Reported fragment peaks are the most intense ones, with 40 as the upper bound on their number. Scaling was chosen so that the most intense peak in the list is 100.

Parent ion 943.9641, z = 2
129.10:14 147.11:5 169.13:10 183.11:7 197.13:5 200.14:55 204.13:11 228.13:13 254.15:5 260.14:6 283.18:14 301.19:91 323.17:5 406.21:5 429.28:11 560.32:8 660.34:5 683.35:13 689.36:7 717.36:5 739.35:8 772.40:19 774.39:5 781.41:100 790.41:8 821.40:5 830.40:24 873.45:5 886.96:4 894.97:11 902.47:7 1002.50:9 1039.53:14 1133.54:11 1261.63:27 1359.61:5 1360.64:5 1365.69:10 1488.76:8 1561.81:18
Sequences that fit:
1. NIPVGS(+79.97)TVHNVEMKPGK | 0.75
2. NIPVGST(+79.97)VHNVEMKPGK | 0.25
Measured neutral mass: 1885.914 Da
Fragment ions, assuming the first:
y1+ +K: 147.11
y2+ +G: 204.13
y3+ +P: 301.19
y4+ +K: 429.28
y5+ +M: 560.32
y6+ +E: 689.36
y8+ +NV: 902.47
y9+ +H: 1039.53
y15++: 830.40
b2+ +NI: 228.13
y1-H2O+: 129.10
y3-H2O+: 283.18
y13-H3PO4+: 1365.69
y13-H3PO4++: 683.35
y15-H3PO4+: 1561.81
y15-H3PO4++: 781.41
y15-H2O++: 821.40
b14-H3PO4+: 1488.76
a2+: 200.14
parent-H3PO4++: 894.97
int PV-CO: 169.13
int PV: 197.13
int PVG: 254.15
int MK: 260.14

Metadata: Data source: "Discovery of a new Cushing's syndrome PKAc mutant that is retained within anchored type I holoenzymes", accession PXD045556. The study covers Escherichia coli and Homo sapiens. This study characterises a Cushing's syndrome driver mutation in the PKA catalytic subunit (PKAc W196G). These runs measure autophosphorylation of wild-type and W196G PKAc proteins purified from E. coli, comparing tryptic digests of the two forms by quantitative mass spectrometry. Recorded for this sample: material: purified recombinant PKA catalytic subunit; genotype: PKAc W196G; method: nano-LC C18, Orbitrap Fusion, HCD DDA.